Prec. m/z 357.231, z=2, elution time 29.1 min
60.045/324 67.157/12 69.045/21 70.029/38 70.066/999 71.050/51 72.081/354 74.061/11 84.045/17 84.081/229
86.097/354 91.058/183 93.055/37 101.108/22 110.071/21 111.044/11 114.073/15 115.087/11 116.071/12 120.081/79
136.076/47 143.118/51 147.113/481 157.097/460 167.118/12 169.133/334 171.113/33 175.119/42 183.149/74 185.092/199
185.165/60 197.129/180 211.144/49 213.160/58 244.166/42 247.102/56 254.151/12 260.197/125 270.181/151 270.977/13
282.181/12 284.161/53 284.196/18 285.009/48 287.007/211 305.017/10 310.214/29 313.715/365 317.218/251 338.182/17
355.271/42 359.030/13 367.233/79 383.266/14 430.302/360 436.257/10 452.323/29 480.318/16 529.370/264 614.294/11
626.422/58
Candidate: SPVLGLK (prob. 99%)
Mods: none
Chemical formula: C33H60N8O9
Backbone bonds with an ion: 6 of 6
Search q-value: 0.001
Observed mass: 712.447 Da
Cleavage: one end was not made by the enzyme
Order not fixed by the main ion series: none
Peaks accounted for:
- 70.066: imm P
- 147.113: y1
- 157.097: a2
- 313.715: y6++
- 430.302: y4
- 86.097: imm L/I
- 72.081: imm V
- 169.133: int. PV-CO
- 60.045: a1
- 529.370: y5
- 317.218: y3
- 84.081: imm K-NH3
- 185.092: b2
- 197.129: int. PV
- 270.181: int. VLG
- 260.197: y2
- 367.233: int. PVLG
- 185.165: int. VL-CO
- 626.422: y6
- 213.160: int. VL
- 284.161: b3
- 143.118: int. LG-CO
- 171.113: int. LG
- 310.214: int. PVL
- 101.108: imm K
- 284.196: int. LGL
- 480.318: int. PVLGL
- 383.266: int. VLGL
- 436.257: b5-H2O

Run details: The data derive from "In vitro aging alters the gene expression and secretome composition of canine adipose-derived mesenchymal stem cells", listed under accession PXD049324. This one is from Canis lupus familiaris. Experimental condition: strain: adipose-derived mesenchymal stem cells; material: secretome (conditioned culture medium); health: healthy donor; medium: serum-free DMEM low glucose, 48 h; extract: TCA/deoxycholate protein precipitation, trypsin digest. The digesting enzyme was trypsin. Instrument = Q Exactive Plus.